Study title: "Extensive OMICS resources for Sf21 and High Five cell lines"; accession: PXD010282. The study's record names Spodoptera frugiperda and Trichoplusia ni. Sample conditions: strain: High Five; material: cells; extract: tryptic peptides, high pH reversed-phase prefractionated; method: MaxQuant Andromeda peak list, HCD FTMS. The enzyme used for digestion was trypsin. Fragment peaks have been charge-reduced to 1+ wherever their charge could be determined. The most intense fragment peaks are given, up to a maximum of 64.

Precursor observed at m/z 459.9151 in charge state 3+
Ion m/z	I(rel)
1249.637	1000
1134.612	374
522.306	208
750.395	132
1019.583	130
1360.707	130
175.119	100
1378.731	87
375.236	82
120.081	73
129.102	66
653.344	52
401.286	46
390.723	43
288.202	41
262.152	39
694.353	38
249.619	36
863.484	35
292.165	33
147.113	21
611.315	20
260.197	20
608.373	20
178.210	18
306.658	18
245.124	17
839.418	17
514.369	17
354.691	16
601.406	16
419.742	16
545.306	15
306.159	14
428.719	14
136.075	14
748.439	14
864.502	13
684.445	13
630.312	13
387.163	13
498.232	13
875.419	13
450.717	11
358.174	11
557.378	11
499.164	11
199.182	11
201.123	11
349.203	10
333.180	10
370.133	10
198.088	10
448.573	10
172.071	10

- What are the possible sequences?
  KDDRLPMFLSR, 0.99

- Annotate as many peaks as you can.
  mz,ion
175.119,y1
262.152,y2
375.236,y3
522.306,y4
653.344,y5
750.395,y6
863.484,y7
1019.583,y8
1134.612,y9
1249.637,y10
428.719,b7^2
245.124,y2-NH3
498.232,b4-NH3
249.619,b4-NH3^2
611.315,b5-NH3
306.159,b5-NH3^2
354.691,b6-NH3^2
839.418,b7-NH3
201.123,internal LS
387.163,internal DDR
120.081,immonium F